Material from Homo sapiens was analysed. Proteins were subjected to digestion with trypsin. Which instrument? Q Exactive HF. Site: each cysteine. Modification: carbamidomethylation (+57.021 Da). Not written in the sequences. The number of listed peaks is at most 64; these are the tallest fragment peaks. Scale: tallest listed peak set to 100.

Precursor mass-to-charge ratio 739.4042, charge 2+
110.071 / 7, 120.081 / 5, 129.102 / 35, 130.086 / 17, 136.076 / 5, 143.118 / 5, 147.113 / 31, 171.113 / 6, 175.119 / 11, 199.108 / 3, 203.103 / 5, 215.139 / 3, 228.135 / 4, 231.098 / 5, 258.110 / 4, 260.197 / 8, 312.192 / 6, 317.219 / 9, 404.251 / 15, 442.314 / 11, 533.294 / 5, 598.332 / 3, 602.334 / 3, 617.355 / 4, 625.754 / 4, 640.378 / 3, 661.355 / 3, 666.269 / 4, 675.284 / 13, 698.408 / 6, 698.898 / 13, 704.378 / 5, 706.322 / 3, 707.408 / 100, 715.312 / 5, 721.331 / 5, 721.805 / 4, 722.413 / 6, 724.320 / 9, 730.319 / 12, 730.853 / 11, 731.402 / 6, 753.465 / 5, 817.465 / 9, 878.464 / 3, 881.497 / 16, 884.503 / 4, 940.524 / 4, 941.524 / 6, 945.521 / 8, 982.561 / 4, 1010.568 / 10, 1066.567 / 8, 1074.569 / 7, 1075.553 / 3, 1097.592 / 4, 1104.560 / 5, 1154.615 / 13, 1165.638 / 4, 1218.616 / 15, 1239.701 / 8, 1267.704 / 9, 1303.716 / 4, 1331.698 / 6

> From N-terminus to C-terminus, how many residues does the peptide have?
Number of residues: 13.

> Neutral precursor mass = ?
(m/z − 1.00728) × 2 = 1476.794 Da.

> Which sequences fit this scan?
RLTVM(+15.99)SLQESGLK [99%]

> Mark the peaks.
129.102,y1-18
130.086,y1-17
147.113,y1
260.197,y2
317.219,y3
404.251,y4
533.294,y5
640.378,b6-64
661.355,y6
704.378,b6
707.408,precursor-64(2+)
753.465,b7-64
817.465,b7
945.521,b8
1010.568,b9-64
1074.569,b9
1097.592,b10-64
1154.615,b11-64
1218.616,b11
1267.704,b12-64
1331.698,b12

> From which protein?
Filamin-B (FLNB, O75369), residues 2289 to 2301.